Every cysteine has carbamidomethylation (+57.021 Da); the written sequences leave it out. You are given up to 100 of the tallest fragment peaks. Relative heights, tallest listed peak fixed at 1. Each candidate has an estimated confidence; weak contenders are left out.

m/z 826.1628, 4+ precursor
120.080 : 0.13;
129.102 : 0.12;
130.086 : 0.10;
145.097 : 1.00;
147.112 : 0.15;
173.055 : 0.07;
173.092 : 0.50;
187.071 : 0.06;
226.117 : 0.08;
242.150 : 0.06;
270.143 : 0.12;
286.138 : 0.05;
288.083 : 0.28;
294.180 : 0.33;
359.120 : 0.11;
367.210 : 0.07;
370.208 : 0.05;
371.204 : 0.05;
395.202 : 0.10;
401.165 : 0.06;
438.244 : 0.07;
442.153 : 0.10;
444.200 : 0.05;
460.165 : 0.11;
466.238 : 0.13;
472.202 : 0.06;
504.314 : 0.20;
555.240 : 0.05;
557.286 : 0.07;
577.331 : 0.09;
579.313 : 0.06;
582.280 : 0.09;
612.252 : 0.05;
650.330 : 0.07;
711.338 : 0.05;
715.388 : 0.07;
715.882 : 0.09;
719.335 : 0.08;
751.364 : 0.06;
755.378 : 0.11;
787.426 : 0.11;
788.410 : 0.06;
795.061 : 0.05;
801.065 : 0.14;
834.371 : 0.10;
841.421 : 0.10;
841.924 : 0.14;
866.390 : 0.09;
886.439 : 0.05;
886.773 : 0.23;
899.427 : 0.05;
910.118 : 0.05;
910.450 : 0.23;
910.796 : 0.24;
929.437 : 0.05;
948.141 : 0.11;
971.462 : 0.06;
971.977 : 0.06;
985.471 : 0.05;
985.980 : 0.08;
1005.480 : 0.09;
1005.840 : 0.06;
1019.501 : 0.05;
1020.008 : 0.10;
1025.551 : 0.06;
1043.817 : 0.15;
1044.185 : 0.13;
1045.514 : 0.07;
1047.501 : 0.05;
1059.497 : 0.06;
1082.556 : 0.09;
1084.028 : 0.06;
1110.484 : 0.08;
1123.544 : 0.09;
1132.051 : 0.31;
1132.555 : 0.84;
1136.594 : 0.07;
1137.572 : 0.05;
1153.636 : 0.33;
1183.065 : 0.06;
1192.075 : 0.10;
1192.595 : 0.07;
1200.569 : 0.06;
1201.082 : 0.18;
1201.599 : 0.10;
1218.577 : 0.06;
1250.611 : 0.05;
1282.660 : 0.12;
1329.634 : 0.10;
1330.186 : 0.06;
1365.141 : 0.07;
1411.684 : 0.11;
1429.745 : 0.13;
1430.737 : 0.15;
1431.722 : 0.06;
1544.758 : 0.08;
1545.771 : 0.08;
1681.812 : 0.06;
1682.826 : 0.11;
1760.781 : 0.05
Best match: none found
Measured neutral mass: 3300.622 Da

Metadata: Species of origin: Mus musculus. The study asks how amino acids regulate ammonia removal and shows that SIRT4 removes lysine carbamylation from ornithine transcarbamylase (OTC K307) to inactivate it. These two runs are carbamyl-lysine-enriched peptide analyses of mouse liver, used to screen for carbamylated proteins. Proteolysis: trypsin. Mass spectrometer Orbitrap Fusion Lumos, fragmentation HCD.